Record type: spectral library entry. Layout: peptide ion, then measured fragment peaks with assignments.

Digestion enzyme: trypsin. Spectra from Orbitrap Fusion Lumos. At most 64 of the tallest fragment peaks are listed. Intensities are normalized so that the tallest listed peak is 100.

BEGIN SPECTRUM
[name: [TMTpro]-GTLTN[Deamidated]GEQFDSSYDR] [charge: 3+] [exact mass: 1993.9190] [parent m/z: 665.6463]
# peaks
175.119 (I=26) [y(1)] 217.082 (I=8) [int. TN[Deamidated]] 226.815 (I=26) 226.831 (I=19) 230.170 (I=11)
231.113 (I=7) 240.098 (I=7) 259.108 (I=6) 273.120 (I=9) [y(2)-NH3] 274.103 (I=9) [int. TN[Deamidated]G]
290.147 (I=7) [y(2)] 302.099 (I=10) [int. N[Deamidated]GE] 305.215 (I=11) [tag ion] 315.130 (I=7) [int. GEQ] 330.206 (I=16)
339.212 (I=6) 357.140 (I=6) 362.237 (I=9) [b(1)] 374.134 (I=5) 387.720 (I=8)
416.231 (I=7) 419.259 (I=8) 435.289 (I=12) [a(2)] 436.182 (I=6) [y(3)-NH3] 437.246 (I=4)
445.272 (I=10) [b(2)-H2O] 451.321 (I=13) 453.208 (I=15) [y(3)] 463.284 (I=82) [b(2)] 500.211 (I=15) [y(8)-H2O 2+]
508.341 (I=5) 540.240 (I=19) [y(4)] 548.373 (I=22) [a(3)] 558.358 (I=6) [b(3)-H2O] 576.368 (I=100) [b(3)]
609.261 (I=7) [y(5)-H2O] 627.273 (I=79) [y(5)] 633.901 (I=13) 659.404 (I=16) [b(4)-H2O] 677.416 (I=31) [b(4)]
724.288 (I=6) [y(6)-H2O] 742.299 (I=74) [y(6)] 745.365 (I=4) 792.442 (I=33) [b(5)] 849.462 (I=30) [b(6)]
871.363 (I=4) [y(7)-H2O] 872.357 (I=7) 889.367 (I=62) [y(7)] 917.547 (I=4) 920.559 (I=4)
950.513 (I=9) [a(7)] 960.496 (I=6) [b(7)-H2O] 978.503 (I=20) [b(7)] 1000.401 (I=22) [y(8)-NH3] 1017.426 (I=18) [y(8)]
1159.616 (I=4) 1170.519 (I=18) 1172.674 (I=6) 1174.523 (I=11) 1174.680 (I=6)
1175.675 (I=6) 1176.550 (I=8) 1186.465 (I=5) [y(10)-NH3] 1203.491 (I=6) [y(10)]
END SPECTRUM
ID confidence: 0.99

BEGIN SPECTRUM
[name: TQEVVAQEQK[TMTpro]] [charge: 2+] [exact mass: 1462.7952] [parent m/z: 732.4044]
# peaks
200.104 (I=4) [int. AQ] 201.124 (I=6) [int. EV-CO] 213.087 (I=6) [b(2)-NH3] 226.826 (I=43) 229.118 (I=16) [int. EV]
230.113 (I=51) [b(2)] 234.369 (I=4) 275.486 (I=4) 280.526 (I=4) 328.187 (I=7) [int. EVV]
338.393 (I=4) 341.147 (I=6) [b(3)-H2O] 342.129 (I=8) [b(3)-NH3] 357.176 (I=7) [int. QEV] 359.156 (I=100) [b(3)]
430.229 (I=15) [a(4)] 440.215 (I=5) [b(4)-H2O] 441.198 (I=7) [b(4)-NH3] 451.320 (I=35) [y(1)] 458.224 (I=34) [b(4)]
557.294 (I=7) [b(5)] 562.352 (I=15) [y(2)-NH3] 579.379 (I=41) [y(2)] 690.410 (I=12) [y(3)-H2O] 708.421 (I=44) [y(3)]
818.466 (I=5) [y(4)-H2O] 819.454 (I=17) [y(4)-NH3] 836.478 (I=36) [y(4)] 872.486 (I=6) 890.493 (I=9) [y(5)-NH3]
907.515 (I=70) [y(5)] 907.618 (I=8) 1006.585 (I=29) [y(6)] 1105.650 (I=8) [y(7)] 1234.689 (I=5) [y(8)]
END SPECTRUM
ID confidence: 0.99

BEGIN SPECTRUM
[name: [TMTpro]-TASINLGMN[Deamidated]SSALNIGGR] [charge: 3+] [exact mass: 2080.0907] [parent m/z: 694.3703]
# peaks
200.139 (I=6) [int. IN-CO] 226.822 (I=36) 228.134 (I=20) [int. IN] 230.170 (I=5) 272.088 (I=3)
272.135 (I=5) [y(3)-NH3] 282.177 (I=3) 289.161 (I=19) [y(3)] 302.135 (I=9) 305.213 (I=8) [tag ion]
315.167 (I=3) [int. SIN] 316.209 (I=5) 330.206 (I=9) 339.211 (I=8) 343.125 (I=4)
385.220 (I=4) [y(4)-NH3] 388.287 (I=7) 396.233 (I=9) 402.246 (I=14) [y(4)] 406.262 (I=12) [b(1)]
451.319 (I=16) 452.774 (I=6) 472.772 (I=6) 477.299 (I=24) [b(2)] 481.286 (I=4)
496.251 (I=4) 499.258 (I=6) [y(5)-NH3] 516.288 (I=24) [y(5)] 536.335 (I=7) [a(3)] 538.352 (I=6)
546.320 (I=29) [b(3)-H2O] 564.331 (I=91) [b(3)] 581.325 (I=5) 593.271 (I=4) 629.372 (I=20) [y(6)]
635.332 (I=9) 649.421 (I=8) [a(4)] 659.404 (I=16) [b(4)-H2O] 677.415 (I=54) [b(4)] 700.409 (I=24) [y(7)]
712.436 (I=4) 713.894 (I=6) 763.465 (I=5) [a(5)] 787.440 (I=45) [y(8)] 791.457 (I=100) [b(5)]
819.456 (I=2) 826.482 (I=4) 856.468 (I=2) [y(9)-H2O] 865.482 (I=2) 874.473 (I=41) [y(9)]
874.572 (I=2) 904.541 (I=12) [b(6)] 944.546 (I=6) 961.563 (I=21) [b(7)] 971.489 (I=6) [y(10)-H2O]
972.477 (I=10) [y(10)-NH3] 989.500 (I=69) [y(10)] 1120.539 (I=16) [y(11)] 1159.548 (I=5) [y(12)-H2O] 1160.555 (I=6) [y(12)-H2O isotope]
1176.582 (I=2) 1177.564 (I=28) [y(12)] 1290.650 (I=3) [y(13)] 1291.657 (I=3) [y(13) isotope]
END SPECTRUM
ID confidence: 0.99